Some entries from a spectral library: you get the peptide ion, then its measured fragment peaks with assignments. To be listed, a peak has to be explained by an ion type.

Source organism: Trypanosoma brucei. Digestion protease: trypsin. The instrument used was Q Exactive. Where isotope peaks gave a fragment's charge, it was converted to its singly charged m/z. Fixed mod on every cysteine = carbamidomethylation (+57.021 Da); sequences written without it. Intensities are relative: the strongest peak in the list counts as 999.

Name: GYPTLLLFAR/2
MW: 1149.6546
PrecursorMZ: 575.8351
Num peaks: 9
120.0811 999 imm. F
136.0759 949 imm. Y
175.1193 532 y1
193.0982 468 a2
506.3071 246 y4
619.3894 317 y5
732.4719 425 y6
833.5171 347 y7
930.5739 881 y8
Estimated confidence: 99%

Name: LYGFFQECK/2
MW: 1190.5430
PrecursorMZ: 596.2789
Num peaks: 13
101.0715 68 imm. Q
102.0557 65 imm. E
120.0812 488 imm. F
129.1026 244 y1-H2O
130.0867 63 y1-NH3
136.0760 999 imm. Y
147.1129 142 y1
249.1600 496 a2
277.1546 96 b2
307.1434 119 y2
711.3110 93 y5
915.4039 419 y7
1078.4611 91 y8
Estimated confidence: 99%

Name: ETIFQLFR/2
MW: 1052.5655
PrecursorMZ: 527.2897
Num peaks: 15
101.0716 114 imm. Q
102.0557 135 a1
120.0813 783 imm. F
175.1196 366 y1
203.1028 75 a2
213.0878 184 b2-H2O
231.0977 80 b2
276.1354 90 int. FQ
322.1880 200 y2
326.1725 81 b3-H2O
389.2208 58 int. IFQ
435.2726 386 y3
563.3329 538 y4
710.3998 999 y5
823.4816 320 y6
Estimated confidence: 99%

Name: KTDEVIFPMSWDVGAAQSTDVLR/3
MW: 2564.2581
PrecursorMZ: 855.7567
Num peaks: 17
120.0811 137 imm. F
159.0917 205 imm. W
175.1192 219 y1
387.2710 145 y3
573.2882 147 b5
617.2384 267 int. PMSWD
686.3736 307 b6
690.3792 416 y6
801.4122 153 y7-NH3
818.4376 395 y7
833.4417 547 b7
889.4739 516 y8
960.5130 212 y9
1017.5333 999 y10
1116.5992 194 y11
1148.5635 151 b10
1231.6243 130 y12
Estimated confidence: 99%